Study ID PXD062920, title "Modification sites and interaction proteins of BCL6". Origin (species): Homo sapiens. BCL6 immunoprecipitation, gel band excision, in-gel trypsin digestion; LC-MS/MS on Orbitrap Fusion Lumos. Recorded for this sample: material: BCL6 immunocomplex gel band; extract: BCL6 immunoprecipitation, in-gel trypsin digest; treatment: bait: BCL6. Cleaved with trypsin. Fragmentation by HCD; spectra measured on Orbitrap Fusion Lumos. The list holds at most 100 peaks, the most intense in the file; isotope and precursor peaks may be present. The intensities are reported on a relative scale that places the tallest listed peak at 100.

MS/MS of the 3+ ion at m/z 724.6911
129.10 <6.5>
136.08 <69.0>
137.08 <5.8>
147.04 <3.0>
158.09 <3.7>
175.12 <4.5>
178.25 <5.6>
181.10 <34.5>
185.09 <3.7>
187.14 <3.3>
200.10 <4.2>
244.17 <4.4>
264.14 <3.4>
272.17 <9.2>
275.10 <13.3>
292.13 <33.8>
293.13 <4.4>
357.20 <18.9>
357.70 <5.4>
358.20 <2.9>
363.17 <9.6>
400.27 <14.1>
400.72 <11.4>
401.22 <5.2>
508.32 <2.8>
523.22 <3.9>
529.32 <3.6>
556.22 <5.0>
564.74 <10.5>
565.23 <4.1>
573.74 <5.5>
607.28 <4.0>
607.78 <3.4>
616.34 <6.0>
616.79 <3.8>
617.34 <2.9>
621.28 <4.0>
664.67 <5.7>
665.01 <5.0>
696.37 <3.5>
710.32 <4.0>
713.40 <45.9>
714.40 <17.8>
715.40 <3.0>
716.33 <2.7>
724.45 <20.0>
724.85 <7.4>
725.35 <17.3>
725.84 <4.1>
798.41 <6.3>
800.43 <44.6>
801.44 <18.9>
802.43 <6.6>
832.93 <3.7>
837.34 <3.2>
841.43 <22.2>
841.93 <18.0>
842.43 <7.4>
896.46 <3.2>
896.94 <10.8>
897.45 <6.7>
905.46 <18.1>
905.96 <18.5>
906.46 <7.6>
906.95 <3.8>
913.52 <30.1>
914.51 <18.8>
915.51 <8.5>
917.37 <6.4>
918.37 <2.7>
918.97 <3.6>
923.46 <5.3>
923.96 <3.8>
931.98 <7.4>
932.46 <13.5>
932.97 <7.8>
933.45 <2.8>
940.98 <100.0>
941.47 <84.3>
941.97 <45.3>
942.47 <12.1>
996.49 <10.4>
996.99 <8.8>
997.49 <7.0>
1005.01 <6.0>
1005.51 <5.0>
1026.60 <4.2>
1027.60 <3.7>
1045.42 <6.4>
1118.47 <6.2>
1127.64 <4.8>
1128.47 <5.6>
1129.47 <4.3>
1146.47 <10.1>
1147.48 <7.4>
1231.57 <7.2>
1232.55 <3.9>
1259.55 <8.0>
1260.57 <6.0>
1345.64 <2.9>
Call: YQAQSSTEQTLLSPSEKPR with a sodium ion in place of a proton (+21.982 Da) (unlocalised) - probable, 90%
Assignments:
  136.08 Y immonium
  137.08 Y immonium isotope
  158.09 y1-NH3
  175.12 y1
  185.09 int. SP
  200.10 int. QA
  264.14 a2
  272.17 y2
  275.10 b2-NH3
  292.13 b2
  293.13 b2 isotope
  357.20 y6++
  357.70 y6++ isotope
  358.20 y6++ 2nd isotope
  363.17 b3
  400.27 y3
  400.72 y7++
  401.22 y7++ isotope
  529.32 y4
  616.34 y5
  617.34 y5 isotope
  696.37 y6-NH3
  713.40 y6
  714.40 y6 isotope
  715.40 y6 2nd isotope
  800.43 y7
  801.44 y7 isotope
  832.93 y15-NH3++
  841.43 y15++
  841.93 y15++ isotope
  842.43 y15++ 2nd isotope
  896.46 y16-H2O++
  896.94 y16-NH3++
  897.45 y16-NH3++ isotope
  905.46 y16++
  905.96 y16++ isotope
  906.46 y16++ 2nd isotope
  913.52 y8
  917.37 b8
  931.98 y17-H2O++
  932.46 y17-NH3++
  940.98 y17++
  941.47 y17++ isotope
  941.97 y17++ 2nd isotope
  942.47 y17++ 3rd isotope
  996.49 y18-NH3++
  996.99 y18-NH3++ isotope
  997.49 y18-NH3++ 2nd isotope
  1005.01 y18++
  1005.51 y18++ isotope
  1026.60 y9
  1027.60 y9 isotope
  1045.42 b9
  1118.47 a10
  1127.64 y10
  1128.47 b10-H2O
  1129.47 b10-H2O isotope
  1146.47 b10
  1147.48 b10 isotope
  1231.57 a11
  1259.55 b11